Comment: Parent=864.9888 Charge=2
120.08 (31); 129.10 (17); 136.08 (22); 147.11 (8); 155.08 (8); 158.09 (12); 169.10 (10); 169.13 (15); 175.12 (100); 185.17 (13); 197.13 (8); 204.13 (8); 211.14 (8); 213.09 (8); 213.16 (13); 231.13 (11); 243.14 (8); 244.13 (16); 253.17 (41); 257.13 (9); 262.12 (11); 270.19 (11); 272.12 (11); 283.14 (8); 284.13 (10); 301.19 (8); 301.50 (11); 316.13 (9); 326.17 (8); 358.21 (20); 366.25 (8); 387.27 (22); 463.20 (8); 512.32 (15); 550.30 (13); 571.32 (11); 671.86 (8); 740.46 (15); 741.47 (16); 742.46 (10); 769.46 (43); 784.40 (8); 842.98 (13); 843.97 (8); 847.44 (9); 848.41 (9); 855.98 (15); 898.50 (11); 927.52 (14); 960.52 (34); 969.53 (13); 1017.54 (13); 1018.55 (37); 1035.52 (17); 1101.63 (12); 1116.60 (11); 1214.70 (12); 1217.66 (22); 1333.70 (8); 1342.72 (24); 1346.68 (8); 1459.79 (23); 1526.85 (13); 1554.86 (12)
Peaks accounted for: 175.12 (y1+), 387.27 (y3+), 769.46 (y7+), 898.50 (y8+), 969.53 (y9+), 1116.60 (y10+), 1217.66 (y11+), 1346.68 (y12+), 1459.79 (y13+), 270.19 (b2+), 512.32 (b4+), 960.52 (b8+), 1017.54 (b9+), 1342.72 (b12+), 671.86 (b12++), 1554.86 (b14+), 158.09 (y1-NH3+), 550.30 (y10-NH3++), 253.17 (b2-NH3+), 366.25 (b3-NH3+), 855.98 (p-H2O++), 155.08 (int. GP), 169.13 (int. PV-CO), 185.17 (int. LV-CO), 197.13 (int. PV), 213.16 (int. LV), 243.14 (int. LE), 284.13 (int. EGP), 326.17 (int. PVE), 120.08 (imm. F)
Top candidate: IRLETFAEGPVELVR
Probability: 99%
Lower-ranked matches: none in contention
Modifications: none | Molecular formula: C78H129N21O23 | Monoisotopic mass: 1727.9570 Da | Precursor mass error: +3.5 ppm | Backbone bonds with an ion: 10 of 14 | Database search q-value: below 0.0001 | Protein's organism: Streptomyces peucetius | Measured neutral mass: 1727.963 Da

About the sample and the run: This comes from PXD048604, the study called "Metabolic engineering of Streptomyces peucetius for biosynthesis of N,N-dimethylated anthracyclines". Sample source (organism): Streptomyces peucetius subsp. caesius. Enzyme: trypsin. Instrument = Q Exactive HF; fragmentation = HCD.